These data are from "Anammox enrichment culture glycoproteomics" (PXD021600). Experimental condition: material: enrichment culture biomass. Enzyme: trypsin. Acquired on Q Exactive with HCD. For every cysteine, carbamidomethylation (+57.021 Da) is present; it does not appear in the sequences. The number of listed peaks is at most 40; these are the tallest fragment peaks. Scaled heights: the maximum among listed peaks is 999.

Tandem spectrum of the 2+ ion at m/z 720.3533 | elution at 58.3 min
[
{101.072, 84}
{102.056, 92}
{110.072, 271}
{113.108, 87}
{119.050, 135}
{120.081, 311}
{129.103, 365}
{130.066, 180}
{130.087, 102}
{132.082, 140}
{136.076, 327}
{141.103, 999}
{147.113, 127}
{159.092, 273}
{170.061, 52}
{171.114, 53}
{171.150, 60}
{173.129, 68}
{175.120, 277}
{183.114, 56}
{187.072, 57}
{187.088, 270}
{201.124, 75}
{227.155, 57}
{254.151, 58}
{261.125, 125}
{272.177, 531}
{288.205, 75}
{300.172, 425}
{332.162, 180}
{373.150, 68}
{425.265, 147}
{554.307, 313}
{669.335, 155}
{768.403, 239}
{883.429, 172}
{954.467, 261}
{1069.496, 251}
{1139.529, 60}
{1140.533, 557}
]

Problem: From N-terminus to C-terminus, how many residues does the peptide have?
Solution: Residues: 12.

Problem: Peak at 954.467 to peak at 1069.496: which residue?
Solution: The spacing comes out at 115.029. That corresponds to aspartate (D), residue mass 115.027.

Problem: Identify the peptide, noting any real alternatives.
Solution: LWADADVN(+0.98)EHLR
Estimated probability: 98%
Other possibilities: n/a

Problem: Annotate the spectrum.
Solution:
102.056	Imm-E
110.072	Imm-H
159.092	Imm-W
175.120	y1
187.072	internal AD
272.177	a2
288.205	y2
300.172	b2
373.150	internal WAD
425.265	y3
554.307	y4
669.335	y5
768.403	y6
883.429	y7
954.467	y8
1069.496	y9
1140.533	y10